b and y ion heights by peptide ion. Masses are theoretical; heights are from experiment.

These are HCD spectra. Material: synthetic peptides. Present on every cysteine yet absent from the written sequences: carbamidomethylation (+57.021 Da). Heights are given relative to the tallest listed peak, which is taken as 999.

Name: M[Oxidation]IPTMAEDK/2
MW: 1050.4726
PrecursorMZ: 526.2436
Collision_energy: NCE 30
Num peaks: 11
147.113 24 y1
261.127 118 b2
262.140 38 y2
358.180 3 b3
391.182 23 y3
396.184 142 y7^2
462.219 44 y4
593.260 53 y5
694.308 52 y6
791.360 999 y7
904.444 15 y8

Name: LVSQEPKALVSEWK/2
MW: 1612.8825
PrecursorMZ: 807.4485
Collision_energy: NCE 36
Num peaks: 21
147.113 543 y1
213.160 727 b2
300.192 115 b3
333.192 916 y2
428.250 50 b4
529.306 149 y9^2
549.267 476 y4
557.293 165 b5
648.335 319 y5
701.372 247 y12^2
750.906 60 y13^2
761.419 150 y6
832.456 391 y7
853.478 270 b8
960.551 81 y8
966.562 155 b9
1057.604 999 y9
1065.630 53 b10
1186.647 154 y10
1281.705 48 b12
1401.737 188 y12

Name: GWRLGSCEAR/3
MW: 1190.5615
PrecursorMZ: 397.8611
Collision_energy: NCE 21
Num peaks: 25
175.119 38 y1
200.608 23 b3^2
244.108 118 b2
246.156 223 y2
257.150 5 b4^2
268.118 136 y4^2
285.661 26 b5^2
311.634 78 y5^2
329.177 80 b6^2
340.145 6 y6^2
375.199 364 y3
396.687 39 y7^2
400.209 110 b3
409.192 44 b7^2
473.714 15 b8^2
474.738 999 y8^2
513.293 43 b4
535.229 239 y4
567.777 69 y9^2
570.315 127 b5
622.261 99 y5
657.347 108 b6
679.283 78 y6
792.367 24 y7
817.377 20 b7

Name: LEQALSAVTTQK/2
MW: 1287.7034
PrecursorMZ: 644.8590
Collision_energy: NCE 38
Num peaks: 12
147.113 248 y1
243.134 999 b2
275.171 57 y2
371.193 143 b3
376.219 149 y3
442.230 91 b4
477.267 223 y4
576.335 94 y5
734.404 231 y7
847.488 169 y8
918.525 100 y9
1046.584 51 y10

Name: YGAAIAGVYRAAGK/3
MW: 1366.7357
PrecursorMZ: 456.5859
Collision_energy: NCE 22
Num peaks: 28
147.113 9 y1
204.134 16 y2
221.092 250 b2
275.171 4 y3
292.129 121 b3
333.190 5 y6^2
346.208 4 y4
363.166 52 b4
382.724 5 y7^2
411.235 73 y8^2
446.754 272 y9^2
476.250 24 b5
502.310 7 y5
503.296 297 y10^2
538.814 407 y11^2
547.287 11 b6
547.293 11 b11^2
574.333 559 y12^2
602.844 999 y13^2
604.309 4 b7
611.322 3 b13^2
665.373 35 y6
703.377 2 b8
764.441 12 y7
821.463 63 y8
892.500 64 y9
1005.584 4 y10
1076.621 2 y11

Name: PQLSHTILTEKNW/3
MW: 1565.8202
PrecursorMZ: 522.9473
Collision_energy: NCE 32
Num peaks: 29
205.097 231 y1
226.119 536 b2
282.150 544 b5^2
319.140 290 y2
332.674 999 b6^2
339.203 135 b3
389.216 200 b7^2
395.708 12 y6^2
426.235 107 b4
445.758 80 b8^2
447.235 240 y3
560.803 56 b10^2
563.294 328 b5
571.304 23 y9^2
576.278 121 y4
614.820 18 y10^2
624.851 122 b11^2
664.341 314 b6
671.362 23 y11^2
677.325 366 y5
681.872 51 b12^2
735.391 46 y12^2
777.425 148 b7
790.409 433 y6
890.509 68 b8
903.493 96 y7
991.557 18 b9
1004.541 57 y8
1120.600 58 b10

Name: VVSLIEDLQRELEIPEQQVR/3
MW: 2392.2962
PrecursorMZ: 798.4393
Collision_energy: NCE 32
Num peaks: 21
175.119 123 y1
199.144 220 b2
286.176 142 b3
378.704 180 y6^2
530.305 115 y4
641.854 85 b11^2
756.400 704 y6
756.414 704 b7
819.452 194 y13^2
819.459 194 b14^2
869.484 108 y7
869.498 108 b8
876.966 145 y14^2
941.487 538 y15^2
998.029 374 y16^2
998.527 458 y8
1054.571 130 y17^2
1098.087 999 y18^2
1147.621 89 y19^2
1524.813 80 y12
1524.827 80 b13

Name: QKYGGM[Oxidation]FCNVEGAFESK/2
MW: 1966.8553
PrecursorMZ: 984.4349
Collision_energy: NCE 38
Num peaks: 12
147.113 299 y1
234.145 999 y2
257.161 75 b2
363.187 270 y3
420.224 287 b3
510.256 497 y4
581.293 171 y5
638.314 568 y6
767.357 410 y7
866.425 113 y8
980.468 142 y9
1140.499 109 y10

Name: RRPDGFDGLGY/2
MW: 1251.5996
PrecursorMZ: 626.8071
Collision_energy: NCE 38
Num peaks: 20
182.081 177 y1
239.103 167 y2
291.659 34 b5^2
313.210 45 b2
352.187 7 y3
365.193 46 b6^2
410.262 17 b3
422.707 999 b7^2
451.217 230 b8^2
507.759 68 b9^2
524.235 5 y5
525.289 97 b4
536.270 77 b10^2
582.311 5 b5
729.379 18 b6
844.406 11 b7
901.427 27 b8
940.405 11 y9
1071.533 4 b10
1096.506 6 y10

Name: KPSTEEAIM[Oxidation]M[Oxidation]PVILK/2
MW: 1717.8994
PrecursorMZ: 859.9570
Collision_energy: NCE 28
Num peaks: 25
147.113 566 y1
226.155 780 b2
260.197 999 y2
373.281 463 y3
543.277 230 b5
569.402 415 y5
575.760 355 b10^2
624.286 193 b11^2
672.320 251 b6
673.820 690 b12^2
716.438 165 y6
730.362 212 b13^2
743.357 415 b7
786.904 295 b14^2
856.441 634 b8
976.557 245 y8
1003.477 192 b9
1047.594 260 y9
1150.512 471 b10
1176.637 300 y10
1346.633 373 b12
1459.717 394 b13
1493.759 385 y13
1572.801 251 b14
1590.812 222 y14

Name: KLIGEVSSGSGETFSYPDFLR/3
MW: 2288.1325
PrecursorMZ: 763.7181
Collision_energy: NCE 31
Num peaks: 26
175.119 122 y1
242.186 68 b2
288.203 41 y2
324.179 177 y5^2
355.270 87 b3
405.711 42 y6^2
435.271 199 y3
541.334 110 b5
550.298 90 y4
572.796 22 b12^2
573.285 30 y9^2
623.320 73 b13^2
640.403 133 b6
647.351 999 y5
727.435 56 b7
740.370 43 b15^2
810.414 392 y6
814.467 46 b8
871.488 70 b9
897.446 658 y7
958.520 95 b10
1015.542 87 b11
1044.515 226 y8
1144.584 141 b12
1145.563 232 y9
1245.632 80 b13

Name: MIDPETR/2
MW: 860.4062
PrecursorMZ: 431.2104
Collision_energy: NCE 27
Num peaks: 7
175.119 198 y1
245.132 181 b2
251.635 91 y4^2
360.159 119 b3
502.262 999 y4
617.289 477 y5
730.373 111 y6